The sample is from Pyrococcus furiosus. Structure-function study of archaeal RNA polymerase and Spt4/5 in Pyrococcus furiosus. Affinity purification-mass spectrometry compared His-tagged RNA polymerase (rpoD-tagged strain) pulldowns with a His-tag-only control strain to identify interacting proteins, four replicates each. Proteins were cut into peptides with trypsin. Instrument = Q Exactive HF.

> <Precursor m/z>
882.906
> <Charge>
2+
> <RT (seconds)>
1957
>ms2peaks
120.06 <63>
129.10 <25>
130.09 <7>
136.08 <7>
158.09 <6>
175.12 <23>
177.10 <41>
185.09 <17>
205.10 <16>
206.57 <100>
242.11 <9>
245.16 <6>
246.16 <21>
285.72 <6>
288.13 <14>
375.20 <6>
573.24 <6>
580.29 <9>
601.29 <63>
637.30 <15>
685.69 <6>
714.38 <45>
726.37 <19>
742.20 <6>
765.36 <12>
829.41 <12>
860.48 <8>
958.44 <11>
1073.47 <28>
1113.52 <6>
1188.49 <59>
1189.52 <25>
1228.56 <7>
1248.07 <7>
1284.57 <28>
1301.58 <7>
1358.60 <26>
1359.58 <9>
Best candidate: GFTTGIDDEDLPEEAR, 90%
Mods: none; Formula: C74H113N19O31; Monoisotopic mass: 1763.7850 Da; Intensity explained: 52%; Cleavages seen: 12 of 15; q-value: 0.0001; Measured neutral mass: 1763.797 Da; Order taken from the database: G1-F2, P12-E13
Identified fragments: 175.12 [y1 +R], 246.16 [y2 +A], 375.20 [y3 +E], 601.29 [y5 +PE], 714.38 [y6 +L], 829.41 [y7 +D], 958.44 [y8 +E], 1073.47 [y9 +D], 1188.49 [y10 +D], 1301.58 [y11 +I], 1358.60 [y12 +G], 205.10 [b2 +GF], 158.09 [y1-NH3], 1284.57 [y11-NH3], 288.13 [b3-H2O], 177.10 [a2]